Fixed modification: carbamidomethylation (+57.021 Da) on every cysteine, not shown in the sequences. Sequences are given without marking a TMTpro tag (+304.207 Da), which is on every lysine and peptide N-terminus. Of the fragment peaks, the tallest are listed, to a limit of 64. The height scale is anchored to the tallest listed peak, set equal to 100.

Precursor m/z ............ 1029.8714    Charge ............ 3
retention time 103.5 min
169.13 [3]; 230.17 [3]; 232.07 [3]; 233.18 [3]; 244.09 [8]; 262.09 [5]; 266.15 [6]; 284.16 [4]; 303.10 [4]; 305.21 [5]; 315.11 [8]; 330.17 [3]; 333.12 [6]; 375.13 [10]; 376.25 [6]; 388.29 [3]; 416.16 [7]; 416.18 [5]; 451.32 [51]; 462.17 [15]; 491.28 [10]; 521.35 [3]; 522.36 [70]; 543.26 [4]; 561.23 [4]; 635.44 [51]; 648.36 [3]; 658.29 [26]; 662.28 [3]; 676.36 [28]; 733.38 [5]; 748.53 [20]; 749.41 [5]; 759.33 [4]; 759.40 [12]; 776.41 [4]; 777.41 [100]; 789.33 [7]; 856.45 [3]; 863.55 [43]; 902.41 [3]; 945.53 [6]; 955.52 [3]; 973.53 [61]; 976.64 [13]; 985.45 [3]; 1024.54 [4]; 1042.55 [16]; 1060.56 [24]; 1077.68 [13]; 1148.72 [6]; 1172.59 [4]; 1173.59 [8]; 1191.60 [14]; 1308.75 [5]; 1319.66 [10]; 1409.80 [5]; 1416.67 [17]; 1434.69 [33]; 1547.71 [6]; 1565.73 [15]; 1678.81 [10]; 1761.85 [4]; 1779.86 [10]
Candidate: ADGQTPVSMQDMLTCATIDILAK
Conf.: 99%
Runners-up: none
Calculated monoisotopic mass: 3086.5947 Da
Error: -0.8 ppm
Explained intensity: 92%
Cleavages seen: 20 of 22
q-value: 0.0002
Neutral mass: 3086.592 Da
Residues whose order the peaks leave open: G3-Q4, P6-V7
Peak annotations: 777.41 b5 | 522.36 y2 | 973.53 b7 | 451.32 y1 | 635.44 y3 | 863.55 y5 | 1434.69 b11 | 676.36 b4 | 658.29 internal PVSMQD | 1060.56 b8 | 748.53 y4 | 1416.67 b11-H2O | 1042.55 b8-H2O | 1565.73 b12 | 462.17 internal SMQD | 1191.60 b9 | 1077.68 y7 | 976.64 y6 | 759.40 b5-H2O | 491.28 b2 | 1678.81 b13 | 1779.86 b14 | 1319.66 b10 | 375.13 internal MQD | 244.09 internal QD | 1173.59 b9-H2O | 315.11 internal TCA-H2O | 945.53 a7 | 1148.72 y8 | 266.15 internal PVS-H2O | 333.12 internal TCA | 376.25 b1 | 1547.71 b12-H2O | 262.09 internal TC | 749.41 a5 | 1409.80 y10 | 1308.75 y9 | 305.21 intact tag | 1761.85 b14-H2O | 543.26 internal PVSMQ | 284.16 internal PVS | 955.52 b7-H2O | 330.17 internal TID | 856.45 b6-H2O | 232.07 internal CA | 648.36 a4

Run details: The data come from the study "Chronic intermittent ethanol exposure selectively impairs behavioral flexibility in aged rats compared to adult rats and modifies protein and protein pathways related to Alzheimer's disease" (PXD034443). The sample under study is from Rattus norvegicus. Sample details: material: hippocampus; time: aged (70 weeks old at start); tmt mix: ethanol gavage and water gavage rats; fraction: 7. The proteins were cleaved with trypsin. Instrument = Q Exactive HF.